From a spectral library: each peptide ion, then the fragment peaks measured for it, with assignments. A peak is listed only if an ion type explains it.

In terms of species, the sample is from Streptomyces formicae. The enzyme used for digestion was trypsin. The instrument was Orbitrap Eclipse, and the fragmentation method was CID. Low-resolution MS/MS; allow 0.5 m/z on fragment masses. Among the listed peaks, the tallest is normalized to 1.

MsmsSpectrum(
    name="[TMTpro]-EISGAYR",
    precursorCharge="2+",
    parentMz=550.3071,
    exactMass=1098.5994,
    masses=[175.09, 321.10, 338.19, 392.19, 406.24, 434.25, 449.17, 466.35, 519.35, 529.25, 535.17, 541.29, 553.27, 634.34, 666.37, 667.22, 691.40, 762.42, 763.24, 897.44, 925.47, 926.47],
    heights=[0.17, 0.25, 0.05, 0.05, 0.06, 0.68, 0.06, 0.04, 0.08, 0.13, 0.09, 0.70, 0.04, 0.17, 0.68, 0.03, 0.18, 1.00, 0.02, 0.08, 0.80, 0.11],
    label=["y1+", "y2-NH3+", "y2+", "y3-NH3+", "a1+", "b1+", "y4-NH3+", "y4+", "a2+", "b2-H2O+", "y5-H2O+", "prec-H2O++", "y5+", "b3+", "y6+", "y6+ isotope", "b4+", "b5+", "b5+ isotope", "a6+", "b6+", "b6+ isotope"]
)
How sure: confident, 99%

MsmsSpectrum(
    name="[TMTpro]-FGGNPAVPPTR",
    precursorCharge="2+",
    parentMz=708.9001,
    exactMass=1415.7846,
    masses=[424.28, 452.20, 470.26, 471.32, 509.24, 566.30, 569.35, 680.32, 699.85, 737.39, 848.55, 891.47, 947.55, 948.41, 965.52, 966.53],
    heights=[0.09, 0.26, 0.79, 0.07, 0.07, 0.09, 0.06, 0.27, 0.54, 0.13, 0.22, 0.08, 1.00, 0.10, 0.32, 0.10],
    label=["a1+", "b1+", "y4+", "y4+ isotope", "b2+", "b3+", "y5+", "b4+", "prec-H2O++", "y7+", "b6+", "y9-NH3+", "b7+", "b7+ isotope", "y10+", "y10+ isotope"]
)
How sure: confident, 99%